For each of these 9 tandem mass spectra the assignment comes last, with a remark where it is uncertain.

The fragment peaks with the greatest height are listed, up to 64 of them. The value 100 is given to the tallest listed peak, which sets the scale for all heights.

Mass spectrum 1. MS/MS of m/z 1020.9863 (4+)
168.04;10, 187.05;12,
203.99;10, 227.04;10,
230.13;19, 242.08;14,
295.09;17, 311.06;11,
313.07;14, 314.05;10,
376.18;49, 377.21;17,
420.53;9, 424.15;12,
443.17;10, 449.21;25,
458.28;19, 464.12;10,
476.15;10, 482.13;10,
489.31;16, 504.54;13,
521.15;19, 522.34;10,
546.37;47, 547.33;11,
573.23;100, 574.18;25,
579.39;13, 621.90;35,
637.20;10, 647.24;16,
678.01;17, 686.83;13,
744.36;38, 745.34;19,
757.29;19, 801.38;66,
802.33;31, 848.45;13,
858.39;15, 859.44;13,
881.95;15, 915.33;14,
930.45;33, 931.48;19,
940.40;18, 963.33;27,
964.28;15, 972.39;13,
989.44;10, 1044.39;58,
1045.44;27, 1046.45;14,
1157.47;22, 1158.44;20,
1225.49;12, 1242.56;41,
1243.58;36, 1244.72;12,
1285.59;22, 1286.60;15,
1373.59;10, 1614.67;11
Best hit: (tmt)-EVDPSTGELQSLQM(ox)PES(ph)EGPSSLDPSQEGPTGLK(tmt)
Match probability: 0.30
Also possible: (tmt)-EVDPSTGELQSLQM(ox)PESEGPS(ph)SLDPSQEGPTGLK(tmt) 0.25; (tmt)-EVDPSTGELQSLQM(ox)PESEGPSS(ph)LDPSQEGPTGLK(tmt) 0.25; (tmt)-EVDPSTGELQS(ph)LQM(ox)PESEGPSSLDPSQEGPTGLK(tmt) 0.15
Positional isomers that this scan does not fully resolve.
Assignments (top candidate): y_1 376.18, y_2 489.31, y_3 546.37, y_4 647.24, y_5 744.36, y_6 801.38, y_7 930.45, y_10 1242.56, y_10++ 621.90, b_2 458.28, b_3 573.23, b_5 757.29, b_6 858.39, b_7 915.33, b_8 1044.39, b_9 1157.47, b_9++ 579.39, b_10 1285.59, y_21-H2O++ or y_10-NH3 1225.49, y_1 iso1 377.21, y_3 iso1 547.33, b_3 iso1 574.18, y_5 iso1 745.34, y_6 iso1 802.33, y_7 iso1 931.48, b_8 iso1 1045.44, b_9 iso1 1158.44, y_10 iso1 1243.58, b_10 iso1 1286.60

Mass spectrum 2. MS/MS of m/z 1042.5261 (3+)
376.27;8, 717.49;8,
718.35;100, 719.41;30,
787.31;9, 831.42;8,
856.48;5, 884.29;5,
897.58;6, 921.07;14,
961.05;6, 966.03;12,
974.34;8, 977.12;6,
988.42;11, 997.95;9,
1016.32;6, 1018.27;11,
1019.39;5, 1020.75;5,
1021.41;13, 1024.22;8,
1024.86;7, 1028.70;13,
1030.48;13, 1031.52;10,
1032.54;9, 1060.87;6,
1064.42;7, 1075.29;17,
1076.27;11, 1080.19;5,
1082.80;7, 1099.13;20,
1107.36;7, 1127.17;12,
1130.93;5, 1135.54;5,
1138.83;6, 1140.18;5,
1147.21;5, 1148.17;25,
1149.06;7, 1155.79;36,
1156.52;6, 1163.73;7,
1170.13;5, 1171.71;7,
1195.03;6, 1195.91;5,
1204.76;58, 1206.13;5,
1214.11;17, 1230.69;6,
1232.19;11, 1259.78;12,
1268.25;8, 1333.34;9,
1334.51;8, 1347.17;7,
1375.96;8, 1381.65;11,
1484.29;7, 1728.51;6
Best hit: none found

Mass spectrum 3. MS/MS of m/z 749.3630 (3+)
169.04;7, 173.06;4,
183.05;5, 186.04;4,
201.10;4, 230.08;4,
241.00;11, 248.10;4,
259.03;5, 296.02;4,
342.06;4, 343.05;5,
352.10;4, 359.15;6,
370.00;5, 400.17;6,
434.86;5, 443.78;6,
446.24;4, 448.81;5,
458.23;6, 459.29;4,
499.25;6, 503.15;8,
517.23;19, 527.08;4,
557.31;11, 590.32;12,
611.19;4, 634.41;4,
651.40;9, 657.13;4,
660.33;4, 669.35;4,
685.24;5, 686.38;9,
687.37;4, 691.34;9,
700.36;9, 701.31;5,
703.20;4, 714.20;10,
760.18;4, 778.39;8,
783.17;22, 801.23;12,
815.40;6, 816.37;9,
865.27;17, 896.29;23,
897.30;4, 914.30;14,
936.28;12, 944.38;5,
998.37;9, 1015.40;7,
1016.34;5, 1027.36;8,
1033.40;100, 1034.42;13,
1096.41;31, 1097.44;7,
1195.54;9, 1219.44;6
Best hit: (tmt)-TS(ph)SESIISVPASSTSGSPSR
Match probability: 0.60
Also possible: (tmt)-TSS(ph)ESIISVPASSTSGSPSR 0.20; (tmt)-T(ph)SSESIISVPASSTSGSPSR 0.15
Positional isomers that this scan does not fully resolve.
Assignments (top candidate): y_3 359.15, y_4 446.24, y_5 503.15, y_6 590.32, y_9 865.27, y_10 936.28, y_11 1033.40, y_11++ 517.23, y_13 1219.44, b_4 714.20, b_5 801.23, b_6 914.30, b_7 1027.36, y_3-NH3 342.06, y_8-H2O 760.18, y_11-H2O 1015.40, b_2-H3PO4 400.17, b_5-H3PO4 703.20, b_5-H2O 783.17, b_6-H3PO4 816.37, b_6-H2O 896.29, b_8-H2O 1096.41, b_9-H2O 1195.54, y_7 or b_11++ 691.34, b_13++ or y_8 778.39, b_6-H2O iso1 897.30, y_11 iso1 1034.42, b_8-H2O iso1 1097.44

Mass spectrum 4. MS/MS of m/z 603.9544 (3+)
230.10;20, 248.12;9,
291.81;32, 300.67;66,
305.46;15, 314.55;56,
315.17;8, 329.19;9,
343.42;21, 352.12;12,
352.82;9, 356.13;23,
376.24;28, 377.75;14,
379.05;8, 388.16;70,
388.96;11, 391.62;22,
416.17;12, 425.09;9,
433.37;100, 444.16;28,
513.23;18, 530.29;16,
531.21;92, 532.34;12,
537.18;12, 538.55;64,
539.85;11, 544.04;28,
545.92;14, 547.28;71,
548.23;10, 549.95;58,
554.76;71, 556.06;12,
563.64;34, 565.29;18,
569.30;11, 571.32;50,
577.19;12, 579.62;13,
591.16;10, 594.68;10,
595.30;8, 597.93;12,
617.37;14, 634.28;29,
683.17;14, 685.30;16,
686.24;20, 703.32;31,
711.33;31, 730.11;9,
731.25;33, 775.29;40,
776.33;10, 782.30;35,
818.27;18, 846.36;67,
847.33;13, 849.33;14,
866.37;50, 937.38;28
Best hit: (tmt)-VDSPM(ox)AYS(ph)SNGK(tmt)
Match probability: 0.98
Modifications: a TMT 6/10/11-plex tag on the N-terminus, oxidation on M5, phosphorylation on S8 and a TMT 6/10/11-plex tag on K12 | Calculated mass: 1808.8422 Da | Precursor error: -0.4 ppm
Assignments: y_1 376.24, y_2 433.37, y_3 547.28, y_4 634.28, b_1 329.19, b_2 444.16, b_3 531.21, b_5 775.29, b_6 846.36, y_3-NH3 530.29, y_5-H3PO4 703.32, y_7-H3PO4 937.38, b_3-H2O 513.23, b_8-H3PO4++ 539.85, a_2 or y_2-NH3 416.17, parent-H3PO4+++ 571.32, parent-H2O+++ 597.93, b_3 iso1 532.34, y_3 iso1 548.23, b_5 iso1 776.33, b_6 iso1 847.33

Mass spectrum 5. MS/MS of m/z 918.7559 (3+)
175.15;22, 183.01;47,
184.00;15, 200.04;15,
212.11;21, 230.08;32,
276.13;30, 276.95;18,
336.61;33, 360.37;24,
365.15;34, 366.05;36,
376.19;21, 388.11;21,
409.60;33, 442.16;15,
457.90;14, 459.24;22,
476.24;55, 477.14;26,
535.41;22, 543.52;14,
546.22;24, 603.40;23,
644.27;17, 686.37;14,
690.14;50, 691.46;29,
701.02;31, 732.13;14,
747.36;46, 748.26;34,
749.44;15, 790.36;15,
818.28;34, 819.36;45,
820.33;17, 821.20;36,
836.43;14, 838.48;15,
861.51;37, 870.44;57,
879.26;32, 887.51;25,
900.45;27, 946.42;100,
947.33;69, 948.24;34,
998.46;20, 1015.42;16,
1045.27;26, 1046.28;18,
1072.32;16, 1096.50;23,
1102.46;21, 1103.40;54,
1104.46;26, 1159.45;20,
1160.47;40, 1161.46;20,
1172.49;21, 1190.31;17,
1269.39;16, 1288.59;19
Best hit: (tmt)-ASASGSGAQVGGPISS(ph)GSS(ph)ASSVTVTR
Match probability: 0.15
Also possible: (tmt)-ASASGSGAQVGGPISSGS(ph)S(ph)ASSVTVTR 0.15; (tmt)-ASASGSGAQVGGPIS(ph)SGSS(ph)ASSVTVTR 0.15; (tmt)-ASASGSGAQVGGPISS(ph)GS(ph)SASSVTVTR 0.10
Positional isomers that this scan does not fully resolve.
Assignments (top candidate): y_1 175.15, y_2 276.13, y_4 476.24, b_2 388.11, b_3 459.24, b_4 546.22, b_5 603.40, b_7 747.36, b_8 818.28, b_9 946.42, b_11 1102.46, b_12 1159.45, y_14-H3PO4++ 701.02, a_8 790.36, y_13-H3PO4++ or y_6-H2O 644.27, b_9 iso1 947.33

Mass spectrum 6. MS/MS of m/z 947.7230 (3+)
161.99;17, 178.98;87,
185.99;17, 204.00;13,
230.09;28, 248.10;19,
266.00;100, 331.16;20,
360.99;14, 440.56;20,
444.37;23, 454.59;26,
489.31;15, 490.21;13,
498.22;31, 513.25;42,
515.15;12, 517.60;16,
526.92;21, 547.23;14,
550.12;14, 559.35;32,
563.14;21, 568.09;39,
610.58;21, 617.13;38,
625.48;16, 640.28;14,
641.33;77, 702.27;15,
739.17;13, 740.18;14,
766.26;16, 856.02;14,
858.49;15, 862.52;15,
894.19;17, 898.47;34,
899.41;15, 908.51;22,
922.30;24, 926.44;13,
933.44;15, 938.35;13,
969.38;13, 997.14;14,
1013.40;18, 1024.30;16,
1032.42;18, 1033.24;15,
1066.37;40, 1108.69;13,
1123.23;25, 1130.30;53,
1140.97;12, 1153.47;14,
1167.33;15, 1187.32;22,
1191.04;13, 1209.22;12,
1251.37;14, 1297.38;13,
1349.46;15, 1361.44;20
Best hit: (tmt)-TLS(ph)QS(ph)SESGTLSSGPPGHTM(ox)EVSC(cam)
Match probability: 0.55
Also possible: (tmt)-TLS(ph)QSS(ph)ESGTLSSGPPGHTM(ox)EVSC(cam) 0.30; (tmt)-TLS(ph)QSSES(ph)GTLSSGPPGHTM(ox)EVSC(cam) 0.05
Positional isomers that this scan does not fully resolve.
Assignments (top candidate): y_1 178.98, y_2 266.00, y_10 1130.30, y_11 1187.32, y_13 1361.44, b_1 331.16, b_2 444.37, b_4 739.17, b_8 1209.22, y_2-H2O 248.10, b_3-H3PO4 513.25, b_7-H3PO4 1024.30, b_10-H2O 1349.46, b_15-H3PO4++ 856.02, y_5 or b_4-H3PO4 641.33

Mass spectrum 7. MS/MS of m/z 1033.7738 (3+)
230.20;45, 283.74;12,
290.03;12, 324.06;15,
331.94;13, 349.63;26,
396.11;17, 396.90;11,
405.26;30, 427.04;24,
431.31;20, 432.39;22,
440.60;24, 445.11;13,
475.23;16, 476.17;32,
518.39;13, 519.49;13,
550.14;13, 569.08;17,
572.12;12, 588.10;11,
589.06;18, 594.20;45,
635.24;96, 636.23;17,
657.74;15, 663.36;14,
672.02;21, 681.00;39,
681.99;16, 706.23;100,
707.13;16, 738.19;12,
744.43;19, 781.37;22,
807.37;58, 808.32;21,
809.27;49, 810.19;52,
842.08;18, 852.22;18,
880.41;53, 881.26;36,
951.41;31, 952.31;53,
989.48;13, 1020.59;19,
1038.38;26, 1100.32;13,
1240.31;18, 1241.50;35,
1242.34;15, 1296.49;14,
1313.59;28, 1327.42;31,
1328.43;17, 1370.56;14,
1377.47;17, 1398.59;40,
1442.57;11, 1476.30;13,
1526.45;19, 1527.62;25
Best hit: (tmt)-GGSYSQAASSDSAQGS(ph)DM(ox)S(ph)LTAC(cam)K(tmt)V
Match probability: 0.75
Also possible: (tmt)-GGSYSQAASSDS(ph)AQGSDM(ox)S(ph)LTAC(cam)K(tmt)V 0.10
Positional isomers that this scan does not fully resolve.
Assignments (top candidate): y_2 475.23, y_3 635.24, y_4 706.23, y_5 807.37, b_4 594.20, b_6 809.27, b_6++ 405.26, b_7 880.41, b_8 951.41, b_8++ 476.17, b_9 1038.38, b_11 1240.31, b_12 1327.42, b_13 1398.59, b_14 1526.45, y_7-H3PO4 989.48, y_11-H3PO4++ 738.19, b_24-H3PO4++ 1442.57, y_3 iso1 636.23, y_4 iso1 707.13, y_5 iso1 808.32, b_7 iso1 881.26, b_12 iso1 1328.43

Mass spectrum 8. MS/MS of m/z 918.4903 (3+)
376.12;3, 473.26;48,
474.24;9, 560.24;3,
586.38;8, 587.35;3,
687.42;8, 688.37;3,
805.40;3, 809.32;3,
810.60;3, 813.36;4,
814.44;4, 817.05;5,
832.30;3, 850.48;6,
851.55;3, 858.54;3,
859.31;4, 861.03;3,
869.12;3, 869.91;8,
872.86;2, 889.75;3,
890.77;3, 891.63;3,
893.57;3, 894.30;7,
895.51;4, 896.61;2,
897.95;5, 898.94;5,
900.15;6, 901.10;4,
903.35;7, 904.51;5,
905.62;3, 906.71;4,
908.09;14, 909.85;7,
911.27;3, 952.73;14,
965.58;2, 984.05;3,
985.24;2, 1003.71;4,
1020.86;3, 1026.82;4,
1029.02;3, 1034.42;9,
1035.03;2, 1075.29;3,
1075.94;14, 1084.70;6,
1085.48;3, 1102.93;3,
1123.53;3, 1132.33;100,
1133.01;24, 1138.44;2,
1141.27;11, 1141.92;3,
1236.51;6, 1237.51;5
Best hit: (tmt)-NFS(ph)GPVPDLPEGITVAYTIPK(tmt)
Match probability: 0.98
Modifications: a TMT 6/10/11-plex tag on the N-terminus, phosphorylation on S3 and a TMT 6/10/11-plex tag on K21 | Calculated mass: 2752.4494 Da | Precursor error: -0.1 ppm
Assignments: y_2 473.26, y_3 586.38, y_4 687.42, y_5 850.48, y_19++ 1132.33, b_9 1236.51, b_16++ 952.73, b_17++ 1034.42, b_19++ 1141.27, b_3-H3PO4 560.24, b_6-H3PO4 813.36, b_15-H2O++ 908.09, b_18-H2O++ or b_18-NH3++ 1075.94, y_3 iso1 587.35, y_4 iso1 688.37, y_5 iso1 851.55, b_9 iso1 1237.51

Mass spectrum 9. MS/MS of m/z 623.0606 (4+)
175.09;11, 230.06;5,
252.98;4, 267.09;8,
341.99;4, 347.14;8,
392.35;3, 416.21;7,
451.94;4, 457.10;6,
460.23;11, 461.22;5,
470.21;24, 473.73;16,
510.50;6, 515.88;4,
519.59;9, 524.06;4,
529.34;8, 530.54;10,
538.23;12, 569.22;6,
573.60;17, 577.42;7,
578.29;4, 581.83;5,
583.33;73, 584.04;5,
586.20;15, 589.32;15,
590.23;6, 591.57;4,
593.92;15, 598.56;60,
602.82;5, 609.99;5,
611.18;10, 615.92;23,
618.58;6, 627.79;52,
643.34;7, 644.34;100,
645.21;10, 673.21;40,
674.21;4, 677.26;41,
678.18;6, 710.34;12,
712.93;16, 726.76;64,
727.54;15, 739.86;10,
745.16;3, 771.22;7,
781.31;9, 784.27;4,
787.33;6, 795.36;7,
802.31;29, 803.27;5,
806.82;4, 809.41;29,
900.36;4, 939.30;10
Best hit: (tmt)-SVIDLRPEDVVHESGS(ph)LGDR
Match probability: 0.85
Also possible: (tmt)-SVIDLRPEDVVHES(ph)GSLGDR 0.15
Positional isomers that this scan does not fully resolve.
Modifications: a TMT 6/10/11-plex tag on the N-terminus and phosphorylation on S16 | Calculated mass: 2488.2162 Da | Precursor error: -1.2 ppm
Assignments (top candidate): y_1 175.09, y_3 347.14, y_4 460.23, y_7 771.22, y_8 900.36, b_2 416.21, b_4 644.34, b_9++ 627.79, b_10++ 677.26, b_11++ 726.76, y_6-H3PO4 586.20, y_7-H3PO4 673.21, y_8-H3PO4 802.31, y_9-H3PO4 939.30, y_9-H3PO4++ 470.21, y_16-H3PO4+++ 583.33, y_10-H3PO4++ or y_9++ 519.59, b_3 or y_5-H3PO4 529.34, y_14-H3PO4++ or b_19-H3PO4+++ 739.86, parent-H3PO4++++ 598.56, b_4 iso1 645.21, y_7-H3PO4 iso1 674.21, y_8-H3PO4 iso1 803.27

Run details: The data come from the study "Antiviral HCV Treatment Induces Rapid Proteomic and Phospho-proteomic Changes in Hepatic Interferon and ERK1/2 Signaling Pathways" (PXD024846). Sampled organism(s): Homo sapiens. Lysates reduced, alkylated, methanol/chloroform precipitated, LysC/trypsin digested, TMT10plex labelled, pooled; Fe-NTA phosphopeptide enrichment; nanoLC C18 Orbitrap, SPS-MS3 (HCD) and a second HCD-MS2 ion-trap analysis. Data acquired on Orbitrap Fusion. Low-resolution MS/MS; allow 0.5 m/z on fragment masses.